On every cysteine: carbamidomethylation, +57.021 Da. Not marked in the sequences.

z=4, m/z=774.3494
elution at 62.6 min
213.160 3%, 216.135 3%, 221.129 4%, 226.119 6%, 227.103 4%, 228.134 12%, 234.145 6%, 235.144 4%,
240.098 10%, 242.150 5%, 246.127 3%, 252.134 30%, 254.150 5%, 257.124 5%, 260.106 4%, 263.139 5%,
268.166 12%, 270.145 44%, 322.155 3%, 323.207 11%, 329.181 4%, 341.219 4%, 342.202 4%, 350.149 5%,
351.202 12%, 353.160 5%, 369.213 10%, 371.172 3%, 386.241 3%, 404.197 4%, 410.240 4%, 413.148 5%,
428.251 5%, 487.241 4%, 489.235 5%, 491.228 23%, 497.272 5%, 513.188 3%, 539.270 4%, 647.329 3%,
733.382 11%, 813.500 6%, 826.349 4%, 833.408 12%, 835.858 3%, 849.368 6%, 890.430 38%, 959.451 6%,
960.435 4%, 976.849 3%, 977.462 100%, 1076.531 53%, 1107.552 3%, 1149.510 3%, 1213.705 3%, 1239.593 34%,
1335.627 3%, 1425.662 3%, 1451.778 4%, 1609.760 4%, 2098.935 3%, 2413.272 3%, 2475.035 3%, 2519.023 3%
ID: PATVQQCNTHTCSPSWYVSGWRPCSK
Posterior probability: 0.99
Alternative assignments: none close
Mods: only the fixed ones; Elemental formula: C132H196N40O41S3; Calculated mass: 3093.3644 Da; Error: +1.3 ppm; Share of listed intensity explained: 75%; Bonds covered: 13 of 25
Annotated peaks: {"216.135": "y2-H2O", "228.134": "VQ internal", "234.145": "y2", "235.144": "YV-CO internal", "242.150": "a3", "252.134": "b3-H2O", "257.124": "QQ internal", "263.139": "YV internal", "270.145": "b3", "322.155": "WY-CO internal", "329.181": "TVQ internal", "341.219": "a4", "350.149": "WY internal", "351.202": "b4-H2O", "353.160": "PSW-H2O internal", "369.213": "b4", "371.172": "PSW internal", "487.241": "SGWR internal", "489.235": "y8^2+", "491.228": "y4", "497.272": "b5", "513.188": "CNTH internal", "647.329": "y5", "826.349": "b15-H2O^2+", "833.408": "y6", "890.430": "y7", "959.451": "y8-H2O", "960.435": "y8-NH3", "977.462": "y8", "1076.531": "y9", "1239.593": "y10", "1425.662": "y11", "1609.760": "y13"}

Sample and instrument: Enzyme used for proteolysis: trypsin. MS/MS acquired on Q Exactive.